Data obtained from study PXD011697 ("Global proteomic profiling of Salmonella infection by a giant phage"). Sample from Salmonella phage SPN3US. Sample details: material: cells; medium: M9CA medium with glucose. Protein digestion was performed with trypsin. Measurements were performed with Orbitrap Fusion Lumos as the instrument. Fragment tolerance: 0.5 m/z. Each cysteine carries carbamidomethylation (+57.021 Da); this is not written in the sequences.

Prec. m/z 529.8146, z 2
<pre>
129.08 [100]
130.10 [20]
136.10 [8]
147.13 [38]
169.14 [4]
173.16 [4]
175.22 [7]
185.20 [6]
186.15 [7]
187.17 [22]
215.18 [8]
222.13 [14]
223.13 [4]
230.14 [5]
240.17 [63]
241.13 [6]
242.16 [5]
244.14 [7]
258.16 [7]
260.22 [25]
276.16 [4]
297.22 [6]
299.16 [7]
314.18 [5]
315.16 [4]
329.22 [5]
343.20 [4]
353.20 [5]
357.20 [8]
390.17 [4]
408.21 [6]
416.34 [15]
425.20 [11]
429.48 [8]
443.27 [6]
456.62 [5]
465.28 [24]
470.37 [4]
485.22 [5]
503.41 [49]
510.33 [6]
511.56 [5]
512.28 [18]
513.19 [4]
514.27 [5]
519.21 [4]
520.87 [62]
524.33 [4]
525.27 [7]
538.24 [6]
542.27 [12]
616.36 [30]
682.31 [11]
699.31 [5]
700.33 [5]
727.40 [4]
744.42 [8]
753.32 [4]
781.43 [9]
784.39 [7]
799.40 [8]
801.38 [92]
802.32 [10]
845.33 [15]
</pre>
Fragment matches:
mz,ion
147.13,y1
260.22,y2
416.34,y4
503.41,y5
616.36,y6
744.42,y7
801.38,y8
465.28,y9^2
258.16,b2
443.27,b4
799.40,b8
129.08,y1-H2O
485.22,y5-H2O
727.40,y7-NH3
240.17,b2-H2O
297.22,b3-H2O
425.20,b4-H2O
538.24,b5-H2O
682.31,b7-H2O
781.43,b8-H2O
230.14,a2
520.87,p-H2O^2
802.32,y8+i
Peptide call: EKGQISGVIK
Assignment confidence: 65%
Alternatives: EKGQLSGVIK - 35%
Measured neutral mass: 1057.615 Da